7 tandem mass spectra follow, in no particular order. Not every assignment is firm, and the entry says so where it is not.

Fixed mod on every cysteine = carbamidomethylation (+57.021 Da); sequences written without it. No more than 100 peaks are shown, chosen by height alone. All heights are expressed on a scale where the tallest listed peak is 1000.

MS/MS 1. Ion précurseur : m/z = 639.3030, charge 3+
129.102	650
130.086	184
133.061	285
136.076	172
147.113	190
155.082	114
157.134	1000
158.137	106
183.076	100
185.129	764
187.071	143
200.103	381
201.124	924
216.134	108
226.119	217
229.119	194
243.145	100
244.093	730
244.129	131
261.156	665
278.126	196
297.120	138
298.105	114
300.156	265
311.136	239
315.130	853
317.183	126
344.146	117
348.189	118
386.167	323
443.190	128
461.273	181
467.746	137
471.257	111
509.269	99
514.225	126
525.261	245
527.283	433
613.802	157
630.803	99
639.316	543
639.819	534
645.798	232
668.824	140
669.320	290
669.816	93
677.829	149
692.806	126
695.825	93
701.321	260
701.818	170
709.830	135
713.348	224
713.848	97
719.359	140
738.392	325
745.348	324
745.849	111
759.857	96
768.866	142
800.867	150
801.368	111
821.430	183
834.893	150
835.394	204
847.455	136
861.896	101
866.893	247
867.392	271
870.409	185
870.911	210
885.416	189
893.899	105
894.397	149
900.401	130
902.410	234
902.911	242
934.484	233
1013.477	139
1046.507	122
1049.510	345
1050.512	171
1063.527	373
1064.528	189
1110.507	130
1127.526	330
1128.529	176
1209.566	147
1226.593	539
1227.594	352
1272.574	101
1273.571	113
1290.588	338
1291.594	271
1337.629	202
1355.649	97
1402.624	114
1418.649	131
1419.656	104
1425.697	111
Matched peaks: no assignments
Putative IDs: unidentified

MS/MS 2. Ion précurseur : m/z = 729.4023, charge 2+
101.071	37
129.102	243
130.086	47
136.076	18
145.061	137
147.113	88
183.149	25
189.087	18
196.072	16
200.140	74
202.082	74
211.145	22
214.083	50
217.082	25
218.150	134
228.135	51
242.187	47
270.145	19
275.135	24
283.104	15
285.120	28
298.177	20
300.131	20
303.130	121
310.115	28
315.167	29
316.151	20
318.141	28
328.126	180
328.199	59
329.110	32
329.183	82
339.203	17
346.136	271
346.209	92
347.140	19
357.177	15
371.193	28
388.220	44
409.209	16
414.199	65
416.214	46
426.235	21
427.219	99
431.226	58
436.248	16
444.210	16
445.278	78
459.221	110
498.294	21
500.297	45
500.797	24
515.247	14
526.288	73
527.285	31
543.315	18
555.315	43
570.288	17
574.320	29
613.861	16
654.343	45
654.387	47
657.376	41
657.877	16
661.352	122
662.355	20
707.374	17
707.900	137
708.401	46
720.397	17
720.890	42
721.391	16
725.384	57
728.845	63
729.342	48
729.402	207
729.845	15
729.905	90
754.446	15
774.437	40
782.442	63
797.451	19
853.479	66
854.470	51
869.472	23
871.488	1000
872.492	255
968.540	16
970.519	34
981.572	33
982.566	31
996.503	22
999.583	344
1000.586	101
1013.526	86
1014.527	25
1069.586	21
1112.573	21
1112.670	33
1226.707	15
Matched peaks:
147.113 → y1+
218.150 → y2+
346.209 → y3+
445.278 → y4+
574.320 → y5+
661.352 → y6+
774.437 → y7+
871.488 → y8+
436.248 → y8++
999.583 → y9+
500.297 → y9++
1112.670 → y10+
1013.526 → b9+
129.102 → y1-H2O+
130.086 → y1-NH3+
200.140 → y2-H2O+
328.199 → y3-H2O+
329.183 → y3-NH3+
853.479 → y8-H2O+
854.470 → y8-NH3+
981.572 → y9-H2O+
720.397 → prec-H2O++
720.890 → prec-NH3++
729.402 → prec++
183.149 → internal PI-CO
189.087 → internal SE-CO
211.145 → internal PI
217.082 → internal SE
228.135 → internal VQ
242.187 → internal IK
298.177 → internal PIS
316.151 → internal SN(+0.98)I
357.177 → internal EVQ
427.219 → internal PISE
444.210 → internal SEVQ
526.288 → internal PISEV
654.343 → internal PISEVQ
101.071 → Q immonium
500.797 → y9++ isotope
527.285 → internal PISEV isotope
662.355 → y6+ isotope
721.391 → prec-NH3++ isotope
729.905 → prec++ isotope
872.492 → y8+ isotope
982.566 → y9-H2O+ isotope
1000.586 → y9+ isotope
1014.527 → b9+ isotope
Putative IDs: {"(+42.01)-TSN(+0.98)IKPISEVQAK": 0.90}

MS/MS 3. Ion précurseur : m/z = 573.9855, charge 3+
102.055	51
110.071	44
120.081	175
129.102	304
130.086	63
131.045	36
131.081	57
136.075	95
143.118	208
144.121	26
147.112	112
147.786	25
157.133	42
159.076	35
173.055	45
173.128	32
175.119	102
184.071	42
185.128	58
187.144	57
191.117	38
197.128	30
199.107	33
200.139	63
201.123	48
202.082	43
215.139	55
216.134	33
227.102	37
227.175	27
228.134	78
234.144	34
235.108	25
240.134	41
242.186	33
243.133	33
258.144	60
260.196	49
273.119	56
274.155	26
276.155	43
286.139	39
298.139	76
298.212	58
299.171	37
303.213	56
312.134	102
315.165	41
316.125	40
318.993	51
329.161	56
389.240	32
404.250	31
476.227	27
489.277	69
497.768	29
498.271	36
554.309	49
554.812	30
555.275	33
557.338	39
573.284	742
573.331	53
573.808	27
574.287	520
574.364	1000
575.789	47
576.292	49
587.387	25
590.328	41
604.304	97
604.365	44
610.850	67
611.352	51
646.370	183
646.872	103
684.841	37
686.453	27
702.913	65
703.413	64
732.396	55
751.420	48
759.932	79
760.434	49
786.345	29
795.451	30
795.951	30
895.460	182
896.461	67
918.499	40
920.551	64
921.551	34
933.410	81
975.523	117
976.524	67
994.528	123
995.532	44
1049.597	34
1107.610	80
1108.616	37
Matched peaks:
175.119 → y1+
303.213 → y2+
489.277 → y4+
604.304 → y5+
732.396 → y6+
895.460 → y7+
994.528 → y8+
497.768 → y8++
1107.610 → y9+
554.309 → y9++
610.850 → y10++
646.370 → y11++
702.913 → y12++
759.932 → y13++
795.451 → y14++
751.420 → y13-NH3++
102.055 → a1+
298.212 → internal IAL
299.171 → internal ANI
315.165 → internal GEK
136.075 → Y immonium
498.271 → y8++ isotope
554.812 → y9++ isotope
611.352 → y10++ isotope
646.872 → y11++ isotope
703.413 → y12++ isotope
760.434 → y13++ isotope
795.951 → y14++ isotope
896.461 → y7+ isotope
995.532 → y8+ isotope
1108.616 → y9+ isotope
Putative IDs: {"(+42.01)-SANIALLVYKDGEKR at M+1": 0.98}

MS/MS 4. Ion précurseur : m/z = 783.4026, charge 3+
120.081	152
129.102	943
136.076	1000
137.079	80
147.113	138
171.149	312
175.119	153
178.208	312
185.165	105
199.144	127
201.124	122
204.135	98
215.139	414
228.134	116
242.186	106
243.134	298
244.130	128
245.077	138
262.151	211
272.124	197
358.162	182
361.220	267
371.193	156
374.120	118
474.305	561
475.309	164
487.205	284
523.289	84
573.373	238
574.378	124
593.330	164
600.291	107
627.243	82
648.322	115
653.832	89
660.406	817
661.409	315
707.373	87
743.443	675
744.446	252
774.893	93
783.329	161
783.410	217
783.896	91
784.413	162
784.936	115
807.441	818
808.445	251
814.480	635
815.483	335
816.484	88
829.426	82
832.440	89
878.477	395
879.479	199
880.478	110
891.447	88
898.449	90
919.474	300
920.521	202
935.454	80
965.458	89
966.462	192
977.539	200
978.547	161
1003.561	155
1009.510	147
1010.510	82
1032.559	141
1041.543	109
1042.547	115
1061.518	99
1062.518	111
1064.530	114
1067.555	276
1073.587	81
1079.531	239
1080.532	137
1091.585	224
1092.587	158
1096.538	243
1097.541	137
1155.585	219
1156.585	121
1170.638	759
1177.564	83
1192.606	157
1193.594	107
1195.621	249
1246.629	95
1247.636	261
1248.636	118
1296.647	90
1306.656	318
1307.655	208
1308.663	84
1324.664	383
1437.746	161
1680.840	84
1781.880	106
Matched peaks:
175.119 → y1+
262.151 → y2+
361.220 → y3+
474.305 → y4+
573.373 → y5+
660.406 → y6+
807.441 → y7+
878.477 → y8+
1041.543 → y9+
1155.585 → y10+
243.134 → b2+
358.162 → b3+
487.205 → b4+
600.291 → b5+
829.426 → b7+
1079.531 → b9+
1192.606 → b10+
1306.656 → b11+
653.832 → b11++
743.443 → y7-CH4SO+
814.480 → y8-CH4SO+
977.539 → y9-CH4SO+
1091.585 → y10-CH4SO+
898.449 → b8-H2O+
1061.518 → b9-H2O+
215.139 → a2+
374.120 → internal EDE
136.076 → Y immonium
137.079 → Y immonium isotope
475.309 → y4+ isotope
574.378 → y5+ isotope
661.409 → y6+ isotope
744.446 → y7-CH4SO+ isotope
808.445 → y7+ isotope
815.483 → y8-CH4SO+ isotope
816.484 → y8-CH4SO+ 2nd isotope
879.479 → y8+ isotope
880.478 → y8+ 2nd isotope
978.547 → y9-CH4SO+ isotope
1042.547 → y9+ isotope
1062.518 → b9-H2O+ isotope
1080.532 → b9+ isotope
1092.587 → y10-CH4SO+ isotope
1156.585 → y10+ isotope
1193.594 → b10+ isotope
1307.655 → b11+ isotope
1308.663 → b11+ 2nd isotope
Putative IDs: {"IEDEIKTSYLNYAM(+15.99)SVIVSR at M+1": 0.99}

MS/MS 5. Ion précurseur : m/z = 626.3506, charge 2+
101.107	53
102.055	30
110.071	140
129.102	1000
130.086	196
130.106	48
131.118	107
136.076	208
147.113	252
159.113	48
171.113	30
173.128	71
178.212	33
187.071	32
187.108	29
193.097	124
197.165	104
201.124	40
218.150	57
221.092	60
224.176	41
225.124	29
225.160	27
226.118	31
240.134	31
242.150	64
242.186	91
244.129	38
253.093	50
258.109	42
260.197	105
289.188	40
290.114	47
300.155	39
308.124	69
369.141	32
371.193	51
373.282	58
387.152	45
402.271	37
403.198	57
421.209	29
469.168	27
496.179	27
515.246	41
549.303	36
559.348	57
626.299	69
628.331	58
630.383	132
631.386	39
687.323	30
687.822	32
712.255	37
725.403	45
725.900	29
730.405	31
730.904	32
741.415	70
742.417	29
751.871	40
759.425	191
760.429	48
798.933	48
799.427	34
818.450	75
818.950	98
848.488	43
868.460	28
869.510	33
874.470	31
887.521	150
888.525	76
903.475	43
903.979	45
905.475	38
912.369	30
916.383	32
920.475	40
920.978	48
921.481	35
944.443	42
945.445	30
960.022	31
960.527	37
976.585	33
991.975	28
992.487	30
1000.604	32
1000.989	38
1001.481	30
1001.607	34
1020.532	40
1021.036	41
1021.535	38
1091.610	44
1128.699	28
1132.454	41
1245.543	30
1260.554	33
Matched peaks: no assignments
Putative IDs: unknown

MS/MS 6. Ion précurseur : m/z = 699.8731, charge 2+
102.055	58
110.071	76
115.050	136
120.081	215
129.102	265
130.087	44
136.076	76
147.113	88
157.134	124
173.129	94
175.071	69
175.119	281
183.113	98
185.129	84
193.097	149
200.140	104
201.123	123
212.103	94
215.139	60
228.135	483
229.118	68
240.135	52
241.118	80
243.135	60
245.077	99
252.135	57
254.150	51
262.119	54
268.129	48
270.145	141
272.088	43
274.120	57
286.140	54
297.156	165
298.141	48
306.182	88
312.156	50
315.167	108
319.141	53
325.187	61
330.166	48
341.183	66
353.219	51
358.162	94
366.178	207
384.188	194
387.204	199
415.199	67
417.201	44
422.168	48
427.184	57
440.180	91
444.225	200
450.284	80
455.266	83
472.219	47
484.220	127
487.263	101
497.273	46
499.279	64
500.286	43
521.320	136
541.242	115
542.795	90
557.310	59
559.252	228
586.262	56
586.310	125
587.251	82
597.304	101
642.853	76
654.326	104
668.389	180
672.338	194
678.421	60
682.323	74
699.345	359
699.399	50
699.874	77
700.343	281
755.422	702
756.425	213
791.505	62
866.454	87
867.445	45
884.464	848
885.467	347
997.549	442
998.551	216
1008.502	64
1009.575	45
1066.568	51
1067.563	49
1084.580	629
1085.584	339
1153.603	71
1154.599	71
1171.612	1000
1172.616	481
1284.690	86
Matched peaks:
175.119 → y1+
450.284 → y3+
521.320 → y4+
668.389 → y5+
755.422 → y6+
884.464 → y7+
997.549 → y8+
499.279 → y8++
1084.580 → y9+
542.795 → y9++
1171.612 → y10+
586.310 → y10++
1284.690 → y11+
642.853 → y11++
866.454 → y7-H2O+
867.445 → y7-NH3+
1066.568 → y9-H2O+
1153.603 → y10-H2O+
173.129 → internal LS-CO
175.071 → internal SS
183.113 → internal LS-H2O
201.123 → internal LS
215.139 → internal LE-CO
243.135 → internal LE
312.156 → internal SLE-H2O
330.166 → internal SLE
366.178 → internal FAF
417.201 → internal SSLE
102.055 → E immonium
120.081 → F immonium
756.425 → y6+ isotope
885.467 → y7+ isotope
998.551 → y8+ isotope
1067.563 → y9-H2O+ isotope
1085.584 → y9+ isotope
1154.599 → y10-H2O+ isotope
1172.616 → y10+ isotope
Putative IDs: {"(+42.01)-ALSSLESFAFKR at M+1": 0.90}

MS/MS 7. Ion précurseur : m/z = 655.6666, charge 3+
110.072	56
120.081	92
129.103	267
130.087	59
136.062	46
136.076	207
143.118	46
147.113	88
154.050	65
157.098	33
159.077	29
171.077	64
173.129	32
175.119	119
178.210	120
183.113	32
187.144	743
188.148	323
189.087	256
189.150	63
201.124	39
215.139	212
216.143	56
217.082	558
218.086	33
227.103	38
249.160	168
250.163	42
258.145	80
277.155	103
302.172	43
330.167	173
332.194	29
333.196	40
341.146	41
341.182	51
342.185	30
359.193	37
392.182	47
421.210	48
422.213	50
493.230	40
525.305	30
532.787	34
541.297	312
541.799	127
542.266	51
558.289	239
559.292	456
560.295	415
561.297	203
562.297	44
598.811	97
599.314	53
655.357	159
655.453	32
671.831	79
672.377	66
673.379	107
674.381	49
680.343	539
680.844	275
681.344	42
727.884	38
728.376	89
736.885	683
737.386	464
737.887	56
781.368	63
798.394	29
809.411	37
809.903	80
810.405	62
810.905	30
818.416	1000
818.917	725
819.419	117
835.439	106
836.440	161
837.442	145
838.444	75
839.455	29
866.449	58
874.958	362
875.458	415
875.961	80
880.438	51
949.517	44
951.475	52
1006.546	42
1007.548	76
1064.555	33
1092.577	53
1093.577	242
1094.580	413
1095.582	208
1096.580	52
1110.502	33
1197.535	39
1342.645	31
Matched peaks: no assignments
Putative IDs: not identified

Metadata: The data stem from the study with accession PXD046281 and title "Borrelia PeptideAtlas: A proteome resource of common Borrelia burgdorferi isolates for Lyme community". Organism of origin: Borreliella burgdorferi. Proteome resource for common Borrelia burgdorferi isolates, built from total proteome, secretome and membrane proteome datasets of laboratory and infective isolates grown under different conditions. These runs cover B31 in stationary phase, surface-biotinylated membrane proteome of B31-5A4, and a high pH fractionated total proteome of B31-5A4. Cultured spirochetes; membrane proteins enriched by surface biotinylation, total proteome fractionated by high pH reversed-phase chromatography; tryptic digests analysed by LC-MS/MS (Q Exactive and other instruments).